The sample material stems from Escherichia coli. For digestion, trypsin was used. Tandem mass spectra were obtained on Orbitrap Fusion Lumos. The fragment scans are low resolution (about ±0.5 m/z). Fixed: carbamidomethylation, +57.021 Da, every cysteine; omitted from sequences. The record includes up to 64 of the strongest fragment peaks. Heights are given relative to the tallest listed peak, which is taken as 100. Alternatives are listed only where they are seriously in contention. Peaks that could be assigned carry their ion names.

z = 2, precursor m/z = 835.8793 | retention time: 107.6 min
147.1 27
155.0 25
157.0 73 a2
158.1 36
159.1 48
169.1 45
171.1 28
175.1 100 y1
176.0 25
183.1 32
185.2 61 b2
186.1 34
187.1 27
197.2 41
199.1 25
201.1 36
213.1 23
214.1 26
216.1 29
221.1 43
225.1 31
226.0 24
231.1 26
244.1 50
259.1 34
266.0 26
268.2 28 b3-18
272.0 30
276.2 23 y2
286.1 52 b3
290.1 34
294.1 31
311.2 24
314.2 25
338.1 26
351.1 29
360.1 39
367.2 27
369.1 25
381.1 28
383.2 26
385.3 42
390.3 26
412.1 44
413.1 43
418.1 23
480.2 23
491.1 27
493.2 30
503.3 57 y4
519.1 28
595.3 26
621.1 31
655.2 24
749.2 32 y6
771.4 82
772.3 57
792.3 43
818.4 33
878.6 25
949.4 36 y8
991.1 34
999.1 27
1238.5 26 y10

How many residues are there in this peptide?
Number of residues: 14.

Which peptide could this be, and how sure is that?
{"ALTFCEAEMDNLTR": "secure"}

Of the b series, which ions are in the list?
b2 and b3.